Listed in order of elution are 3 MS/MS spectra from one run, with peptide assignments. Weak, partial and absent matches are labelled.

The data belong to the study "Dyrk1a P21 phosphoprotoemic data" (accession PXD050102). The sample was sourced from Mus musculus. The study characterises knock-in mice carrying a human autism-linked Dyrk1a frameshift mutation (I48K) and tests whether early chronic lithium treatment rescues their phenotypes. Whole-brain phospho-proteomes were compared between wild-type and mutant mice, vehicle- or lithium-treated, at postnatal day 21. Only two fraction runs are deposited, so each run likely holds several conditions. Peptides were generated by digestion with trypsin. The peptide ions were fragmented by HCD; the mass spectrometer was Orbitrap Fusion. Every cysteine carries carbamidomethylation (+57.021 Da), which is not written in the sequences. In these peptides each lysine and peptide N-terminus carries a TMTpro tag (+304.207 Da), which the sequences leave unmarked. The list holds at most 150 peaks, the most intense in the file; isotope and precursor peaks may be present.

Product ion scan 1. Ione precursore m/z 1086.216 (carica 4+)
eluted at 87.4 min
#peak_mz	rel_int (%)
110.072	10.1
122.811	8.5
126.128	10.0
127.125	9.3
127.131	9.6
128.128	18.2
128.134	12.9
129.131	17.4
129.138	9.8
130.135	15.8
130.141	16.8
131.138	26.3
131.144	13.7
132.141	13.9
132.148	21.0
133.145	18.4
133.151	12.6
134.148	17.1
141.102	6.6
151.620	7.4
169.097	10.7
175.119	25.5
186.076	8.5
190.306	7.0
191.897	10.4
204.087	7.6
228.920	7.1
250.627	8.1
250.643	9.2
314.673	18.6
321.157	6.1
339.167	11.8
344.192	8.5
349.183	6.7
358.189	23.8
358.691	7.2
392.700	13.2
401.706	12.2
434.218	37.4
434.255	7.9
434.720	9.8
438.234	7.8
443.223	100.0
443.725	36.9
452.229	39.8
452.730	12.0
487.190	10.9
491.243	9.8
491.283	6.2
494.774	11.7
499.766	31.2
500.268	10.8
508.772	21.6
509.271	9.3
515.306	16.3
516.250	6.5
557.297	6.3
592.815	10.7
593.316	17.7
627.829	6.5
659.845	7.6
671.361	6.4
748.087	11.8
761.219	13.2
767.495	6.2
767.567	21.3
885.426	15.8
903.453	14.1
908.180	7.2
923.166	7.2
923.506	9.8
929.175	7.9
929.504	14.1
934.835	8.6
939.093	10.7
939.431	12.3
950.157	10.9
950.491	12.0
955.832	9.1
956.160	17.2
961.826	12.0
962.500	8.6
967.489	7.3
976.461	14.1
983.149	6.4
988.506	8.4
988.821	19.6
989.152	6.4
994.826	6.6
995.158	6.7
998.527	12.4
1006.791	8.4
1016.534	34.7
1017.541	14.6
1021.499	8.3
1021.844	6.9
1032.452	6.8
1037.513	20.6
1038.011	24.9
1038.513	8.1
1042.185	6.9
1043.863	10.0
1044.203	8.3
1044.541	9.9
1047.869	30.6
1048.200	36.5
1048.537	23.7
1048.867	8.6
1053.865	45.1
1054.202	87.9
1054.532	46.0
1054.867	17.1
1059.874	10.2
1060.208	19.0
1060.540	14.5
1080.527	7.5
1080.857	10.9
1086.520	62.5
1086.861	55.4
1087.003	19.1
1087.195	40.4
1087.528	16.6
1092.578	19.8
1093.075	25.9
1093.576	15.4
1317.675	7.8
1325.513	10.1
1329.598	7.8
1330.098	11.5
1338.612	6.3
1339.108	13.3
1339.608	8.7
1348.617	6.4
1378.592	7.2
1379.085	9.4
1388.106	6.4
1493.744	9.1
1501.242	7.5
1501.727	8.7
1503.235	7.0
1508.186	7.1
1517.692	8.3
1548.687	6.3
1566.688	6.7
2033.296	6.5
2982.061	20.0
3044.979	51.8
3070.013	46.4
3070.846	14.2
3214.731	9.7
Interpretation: GEHSSTLPAS[+79.9663]TPSYTSGTS[+79.9663]PTSLSSLEEDSDS[+79.9663]SPSRR
ID confidence: 0.20
Other contenders: GEHSSTLPAS[+79.9663]TPS[+79.9663]YTSGTSPTSLSSLEEDSDSS[+79.9663]PSRR (0.10); GEHSSTLPAS[+79.9663]TPSYTSGTSPTSLSSLEEDS[+79.9663]DS[+79.9663]SPSRR (0.10); GEHSSTLPAST[+79.9663]PS[+79.9663]YTSGTSPTSLSSLEEDSDS[+79.9663]SPSRR (0.05)
Neutral mass: 4340.835 Da
What each peak is for the leading candidate: 443.223 b6-H2O(2+), 452.229 b6(2+), 443.725 b6-H2O(2+) M+1, 1016.534 b7, 499.766 b7-H2O(2+), 131.138 reporter ion, 175.119 y1, 358.189 b4(2+), 508.772 b7(2+), 132.148 reporter ion, 314.673 b3(2+), 133.145 reporter ion, 128.128 reporter ion, 129.131 reporter ion, 134.148 reporter ion, 130.141 reporter ion, 515.306 y4, 130.135 reporter ion, 1017.541 b7 M+1, 903.453 b6, 132.141 reporter ion, 131.144 reporter ion, 392.700 b5-H2O(2+), 128.134 reporter ion, 133.151 reporter ion, 998.527 b7-H2O, 401.706 b5(2+), 452.730 b6(2+) M+1, 500.268 b7-H2O(2+) M+1, 592.815 b9(2+), 110.072 immonium H, 126.128 reporter ion, 129.138 reporter ion, 127.131 reporter ion, 127.125 reporter ion, 509.271 b7(2+) M+1, 358.691 b4(2+) M+1, 349.183 b4-H2O(2+), 671.361 y6-H3PO4, 557.297 b8(2+), 491.283 b2

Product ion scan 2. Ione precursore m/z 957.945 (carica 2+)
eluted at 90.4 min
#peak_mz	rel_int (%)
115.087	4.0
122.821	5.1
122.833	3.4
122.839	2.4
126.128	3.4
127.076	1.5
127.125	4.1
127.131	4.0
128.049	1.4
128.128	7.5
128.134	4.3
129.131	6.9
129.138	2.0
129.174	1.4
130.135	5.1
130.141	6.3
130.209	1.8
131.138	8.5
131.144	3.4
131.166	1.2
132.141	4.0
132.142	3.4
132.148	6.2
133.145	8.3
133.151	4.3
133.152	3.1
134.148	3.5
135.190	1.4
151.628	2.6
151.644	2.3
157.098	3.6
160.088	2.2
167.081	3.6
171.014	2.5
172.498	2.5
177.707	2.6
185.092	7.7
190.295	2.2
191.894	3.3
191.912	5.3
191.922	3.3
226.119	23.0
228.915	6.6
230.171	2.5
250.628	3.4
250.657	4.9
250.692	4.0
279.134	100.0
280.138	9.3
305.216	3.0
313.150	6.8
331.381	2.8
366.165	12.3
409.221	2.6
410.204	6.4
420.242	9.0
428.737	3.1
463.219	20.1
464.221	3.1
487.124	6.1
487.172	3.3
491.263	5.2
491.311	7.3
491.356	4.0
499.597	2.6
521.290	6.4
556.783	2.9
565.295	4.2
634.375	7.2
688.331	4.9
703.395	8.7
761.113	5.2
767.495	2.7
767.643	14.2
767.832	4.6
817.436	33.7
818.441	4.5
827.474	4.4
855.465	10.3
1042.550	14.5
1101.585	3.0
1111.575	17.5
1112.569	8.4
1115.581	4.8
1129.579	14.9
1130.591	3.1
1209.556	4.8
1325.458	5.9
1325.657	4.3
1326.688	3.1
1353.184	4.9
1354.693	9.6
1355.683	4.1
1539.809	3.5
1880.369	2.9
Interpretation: DTLS[+79.9663]NPQSPQPSPY
ID confidence: 0.99
Molecular formula: C74[13C]7H125N18[15N]2O31P
Monoisotopic mass: 1913.8733 Da
Organism: Mus musculus
Neutral mass: 1913.875 Da
What each peak is: 279.134 y2, 817.436 b5-H3PO4, 226.119 PQ internal, 463.219 y4, 1129.579 b8-H3PO4, 1042.550 b7-H3PO4, 366.165 y3, 1354.693 b10-H3PO4, 280.138 y2 M+1, 420.242 b1, 703.395 b4-H3PO4, 131.138 reporter ion, 133.145 reporter ion, 185.092 SP internal, 128.128 reporter ion, 634.375 b3, 129.131 reporter ion, 313.150 PQS internal, 410.204 PQSP internal, 521.290 b2, 130.141 reporter ion, 132.148 reporter ion, 130.135 reporter ion, 688.331 y6, 1209.556 b8-H2O, 818.441 b5-H3PO4 M+1, 133.151 reporter ion, 128.134 reporter ion, 127.125 reporter ion, 132.141 reporter ion, 127.131 reporter ion, 157.098 SP-CO internal, 167.081 SP-H2O internal, 134.148 reporter ion, 131.144 reporter ion, 132.142 reporter ion, 126.128 reporter ion, 1130.591 b8-H3PO4 M+1, 464.221 y4 M+1, 133.152 reporter ion, 305.216 intact tag, 129.138 reporter ion

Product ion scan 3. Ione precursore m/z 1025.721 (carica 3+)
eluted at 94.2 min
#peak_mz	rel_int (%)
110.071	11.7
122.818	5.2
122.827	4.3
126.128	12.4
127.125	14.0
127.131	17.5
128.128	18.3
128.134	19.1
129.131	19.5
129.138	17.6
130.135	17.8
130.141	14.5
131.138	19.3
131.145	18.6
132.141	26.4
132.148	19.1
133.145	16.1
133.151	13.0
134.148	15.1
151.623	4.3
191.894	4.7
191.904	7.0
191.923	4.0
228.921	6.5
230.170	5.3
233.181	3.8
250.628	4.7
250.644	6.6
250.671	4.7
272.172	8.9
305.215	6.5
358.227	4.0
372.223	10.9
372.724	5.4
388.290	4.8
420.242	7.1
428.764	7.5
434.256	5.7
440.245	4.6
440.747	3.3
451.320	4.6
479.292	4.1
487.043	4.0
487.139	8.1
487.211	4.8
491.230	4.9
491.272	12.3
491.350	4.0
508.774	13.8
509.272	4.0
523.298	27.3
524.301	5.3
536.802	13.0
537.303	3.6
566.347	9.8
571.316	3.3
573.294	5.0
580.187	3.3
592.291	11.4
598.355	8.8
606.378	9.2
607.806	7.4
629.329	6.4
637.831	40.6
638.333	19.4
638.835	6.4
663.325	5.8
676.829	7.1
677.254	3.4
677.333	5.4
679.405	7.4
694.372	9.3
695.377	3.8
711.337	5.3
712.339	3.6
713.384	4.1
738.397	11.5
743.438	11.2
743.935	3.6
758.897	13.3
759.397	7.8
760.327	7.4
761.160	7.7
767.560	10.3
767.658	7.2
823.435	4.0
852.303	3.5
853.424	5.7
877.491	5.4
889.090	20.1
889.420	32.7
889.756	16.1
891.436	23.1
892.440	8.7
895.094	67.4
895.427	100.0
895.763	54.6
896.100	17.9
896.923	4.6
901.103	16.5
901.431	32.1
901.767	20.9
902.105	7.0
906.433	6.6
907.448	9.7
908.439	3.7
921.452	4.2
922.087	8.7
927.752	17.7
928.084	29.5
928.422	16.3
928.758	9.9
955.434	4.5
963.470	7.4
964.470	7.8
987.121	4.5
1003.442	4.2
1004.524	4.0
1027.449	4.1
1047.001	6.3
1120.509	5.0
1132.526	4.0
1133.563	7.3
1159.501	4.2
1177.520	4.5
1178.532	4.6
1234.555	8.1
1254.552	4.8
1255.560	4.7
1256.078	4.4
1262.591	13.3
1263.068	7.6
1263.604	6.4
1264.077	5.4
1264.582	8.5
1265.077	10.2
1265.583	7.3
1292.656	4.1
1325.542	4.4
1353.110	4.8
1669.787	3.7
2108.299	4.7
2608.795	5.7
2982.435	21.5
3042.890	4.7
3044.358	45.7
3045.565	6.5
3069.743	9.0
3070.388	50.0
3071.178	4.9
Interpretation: DGDALDLEES[+79.9663]S[+79.9663]S[+79.9663]S[+79.9663]EHAERPPGPR
ID confidence: 0.98
Molecular formula: C107[13C]7H184N32[15N]2O57P4
Monoisotopic mass: 3074.1671 Da
Organism: Mus musculus
Neutral mass: 3074.141 Da
What each peak is: 523.298 y5, 132.141 reporter ion, 891.436 b6, 129.131 reporter ion, 131.138 reporter ion, 128.134 reporter ion, 132.148 reporter ion, 131.145 reporter ion, 128.128 reporter ion, 130.135 reporter ion, 129.138 reporter ion, 127.131 reporter ion, 133.145 reporter ion, 134.148 reporter ion, 130.141 reporter ion, 127.125 reporter ion, 508.774 y9(2+), 133.151 reporter ion, 126.128 reporter ion, 110.071 immonium H, 592.291 b3, 272.172 y2, 892.440 b6 M+1, 679.405 y6, 607.806 y11-H3PO4(2+), 1133.563 b8, 420.242 b1, 305.215 intact tag, 663.325 b4, 524.301 y5 M+1, 573.294 y10(2+), 440.245 y8(2+), 509.272 y9(2+) M+1, 1004.524 b7, 440.747 y8(2+) M+1